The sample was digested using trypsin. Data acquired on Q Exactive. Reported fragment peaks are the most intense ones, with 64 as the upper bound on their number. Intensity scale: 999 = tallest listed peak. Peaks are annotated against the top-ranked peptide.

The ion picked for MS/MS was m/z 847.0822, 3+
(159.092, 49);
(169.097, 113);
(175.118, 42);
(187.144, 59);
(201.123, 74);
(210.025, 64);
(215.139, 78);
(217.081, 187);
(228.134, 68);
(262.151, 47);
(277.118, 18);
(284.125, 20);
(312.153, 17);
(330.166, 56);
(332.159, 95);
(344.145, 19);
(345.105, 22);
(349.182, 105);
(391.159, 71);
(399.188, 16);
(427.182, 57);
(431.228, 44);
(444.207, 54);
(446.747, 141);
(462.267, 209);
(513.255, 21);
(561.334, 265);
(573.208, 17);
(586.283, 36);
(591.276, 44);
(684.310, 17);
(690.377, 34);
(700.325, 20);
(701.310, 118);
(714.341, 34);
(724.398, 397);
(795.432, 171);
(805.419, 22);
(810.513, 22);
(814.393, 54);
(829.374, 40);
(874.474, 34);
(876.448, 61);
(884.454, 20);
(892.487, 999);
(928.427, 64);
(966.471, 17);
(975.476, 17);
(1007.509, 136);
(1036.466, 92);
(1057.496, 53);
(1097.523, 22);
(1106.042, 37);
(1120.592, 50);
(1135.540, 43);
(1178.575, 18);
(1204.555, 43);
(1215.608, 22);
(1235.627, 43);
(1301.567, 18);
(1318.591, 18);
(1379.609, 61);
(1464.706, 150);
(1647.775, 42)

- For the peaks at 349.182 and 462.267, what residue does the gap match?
  For a gap of 113.085, the match is leucine or isoleucine (L/I), with residue mass 113.084.

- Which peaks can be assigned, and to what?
  175.118  y1
262.151  y2
349.182  y3
462.267  y4
561.334  y5
724.398  y6
795.432  y7
892.487  y8
446.747  y8++
1007.509  y9
1120.592  y10
1235.627  y11
1464.706  y14
217.081  b2
330.166  b3
444.207  b4
591.276  b5
332.159  y3-NH3
874.474  y8-H2O
966.471  y18-NH3++
312.153  b3-H2O
427.182  b4-NH3
701.310  b13-H2O++
169.097  internal PA
201.123  internal LS
228.134  internal LN
277.118  internal FE
284.125  internal DPA
344.145  internal DDL
345.105  internal GGDD
391.159  internal NFE
431.228  internal PAYV

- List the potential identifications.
  TDLNFENLKGGDDLDPAYVLSSR (99%)

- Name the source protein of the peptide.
  creatine kinase (ckm1, B5DGN9), residues 107 to 129.